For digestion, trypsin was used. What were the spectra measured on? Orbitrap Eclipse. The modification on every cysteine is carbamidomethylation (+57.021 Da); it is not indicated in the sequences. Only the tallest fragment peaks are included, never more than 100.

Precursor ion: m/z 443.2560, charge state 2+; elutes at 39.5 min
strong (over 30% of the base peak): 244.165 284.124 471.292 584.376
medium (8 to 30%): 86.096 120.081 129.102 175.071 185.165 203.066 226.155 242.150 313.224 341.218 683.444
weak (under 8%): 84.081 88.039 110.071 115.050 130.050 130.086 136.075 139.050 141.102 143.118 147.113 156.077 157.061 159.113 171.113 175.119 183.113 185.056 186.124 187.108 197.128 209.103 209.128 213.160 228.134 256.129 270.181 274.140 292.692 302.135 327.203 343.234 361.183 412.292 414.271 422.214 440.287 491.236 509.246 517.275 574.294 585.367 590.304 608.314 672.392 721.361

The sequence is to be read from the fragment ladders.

A neutral mass of 884.497 Da follows from the precursor at m/z 443.2560 with charge 2+.

From the C-terminus, the y series, with water plus one proton (19.018) as its origin:
y1 147.113: +128.095 = K
y2 244.165: +97.052 = P
y3 343.234: +99.069 = V
y4 414.271: +71.037 = A
y5 471.292: +57.021 = G
y6 584.376: +113.084 = L/I
y7 683.444: +99.068 = V
The gap from the last y ion to the whole peptide (MH+) is 202.06, which corresponds to a gap consistent with A + M, or D + S

Reading the b ions from the N-terminus, with a proton (1.007) as the start:
b2 203.066: +202.059 = a gap consistent with A + M, or D + S
b3 302.135: +99.069 = V

Sequence with mass gaps: <202.059>VLGAVPK. Any L could be I.

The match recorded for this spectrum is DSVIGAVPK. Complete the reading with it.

DS accounts for the 202.059 gap (calc. 202.059).
Whole peptide: calculated 884.497 Da, measured 884.497.

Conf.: firm
Peak identities: 147.113 = y1 | 244.165 = y2 | 343.234 = y3 | 414.271 = y4 | 471.292 = y5 | 584.376 = y6 | 292.692 = y6++ | 683.444 = y7 | 203.066 = b2 | 302.135 = b3 | 129.102 = y1-H2O | 130.086 = y1-NH3 | 226.155 = y2-H2O | 185.056 = b2-H2O | 284.124 = b3-H2O | 88.039 = a1 | 175.071 = a2 | 274.140 = a3 | 143.118 = internal-IG-CO | 159.113 = internal-SV-CO | 171.113 = internal-IG | 185.165 = internal-VI-CO | 187.108 = internal-SV | 197.128 = internal-VP | 213.160 = internal-VI | 228.134 = internal-GAV | 242.150 = internal-IGA | 270.181 = internal-VIG | 341.218 = internal-VIGA | 84.081 = imm K-NH3 | 86.096 = imm L/I